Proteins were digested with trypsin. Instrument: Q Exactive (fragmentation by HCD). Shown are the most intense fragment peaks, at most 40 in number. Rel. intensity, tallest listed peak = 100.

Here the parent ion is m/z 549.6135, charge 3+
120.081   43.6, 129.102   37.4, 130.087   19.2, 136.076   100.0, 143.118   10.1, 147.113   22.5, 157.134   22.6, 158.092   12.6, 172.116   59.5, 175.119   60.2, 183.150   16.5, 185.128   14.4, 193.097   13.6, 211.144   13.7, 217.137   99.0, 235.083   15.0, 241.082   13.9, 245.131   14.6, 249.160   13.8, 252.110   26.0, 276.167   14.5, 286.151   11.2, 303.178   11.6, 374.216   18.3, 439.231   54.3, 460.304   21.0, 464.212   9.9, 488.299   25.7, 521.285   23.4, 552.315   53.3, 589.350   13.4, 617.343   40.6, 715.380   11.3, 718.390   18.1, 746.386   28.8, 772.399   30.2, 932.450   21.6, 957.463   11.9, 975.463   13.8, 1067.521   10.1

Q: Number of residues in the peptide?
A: Peptide length = 13 residues.

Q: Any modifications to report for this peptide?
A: No, nothing to report.

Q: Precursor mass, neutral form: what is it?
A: 1645.819 Da = 3 × (m/z − 1.00728).

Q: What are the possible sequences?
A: RFALEEEGYIYTR (near certain)

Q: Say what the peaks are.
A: [(175.119, "y1"), (276.167, "y2"), (439.231, "y3"), (552.315, "y4"), (715.380, "y5"), (772.399, "y6"), (488.299, "b4"), (617.343, "b5"), (746.386, "b6"), (932.450, "b8"), (158.092, "y1-NH3"), (460.304, "a4"), (589.350, "a5"), (718.390, "a6"), (157.134, "int(AL-CO)"), (185.128, "int(AL)"), (120.081, "imm. F"), (136.076, "imm. Y")]

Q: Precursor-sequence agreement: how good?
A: Since the calculated m/z is 549.6106, the error works out to +5.2 ppm.

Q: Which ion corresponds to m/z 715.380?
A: Identity of m/z 715.380: y5 - the last 5 residues (YIYTR), charge 1+.

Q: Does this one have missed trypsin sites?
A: 1 (after R1).